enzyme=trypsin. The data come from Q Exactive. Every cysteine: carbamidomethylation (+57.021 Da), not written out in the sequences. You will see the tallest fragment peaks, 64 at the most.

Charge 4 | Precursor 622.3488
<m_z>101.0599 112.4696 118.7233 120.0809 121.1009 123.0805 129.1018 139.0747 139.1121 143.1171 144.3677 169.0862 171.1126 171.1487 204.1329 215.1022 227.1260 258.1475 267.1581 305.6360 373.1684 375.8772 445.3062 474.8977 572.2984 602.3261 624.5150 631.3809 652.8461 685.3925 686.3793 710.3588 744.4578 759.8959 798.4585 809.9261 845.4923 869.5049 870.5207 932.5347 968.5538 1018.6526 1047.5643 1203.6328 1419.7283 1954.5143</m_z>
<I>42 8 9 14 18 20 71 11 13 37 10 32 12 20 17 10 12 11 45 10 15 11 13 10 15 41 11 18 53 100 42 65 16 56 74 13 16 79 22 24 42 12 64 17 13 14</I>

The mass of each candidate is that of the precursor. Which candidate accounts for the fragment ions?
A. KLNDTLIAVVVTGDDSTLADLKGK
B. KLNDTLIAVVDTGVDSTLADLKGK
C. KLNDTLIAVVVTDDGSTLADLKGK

Answer: B
The counts of b and y ions that match are 14 for A, 16 for B and 13 for C.

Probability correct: 0.99
Peak annotations:
- 129.1018: y1-H2O+
- 143.1171: int. AV-CO
- 171.1126: int. AV
- 204.1329: y2+
- 215.1022: int. VD
- 227.1260: b4-H2O++
- 373.1684: int. VDTG
- 445.3062: y4+
- 572.2984: b5+
- 602.3261: y12++
- 631.3809: y6+
- 652.8461: y13++
- 685.3925: b6+
- 710.3588: y14++
- 744.4578: y7+
- 759.8959: y15++
- 798.4585: b7+
- 845.4923: y8+
- 869.5049: b8+
- 932.5347: y9+
- 968.5538: b9+
- 1047.5643: y10+
- 1203.6328: y12+
- 1419.7283: y14+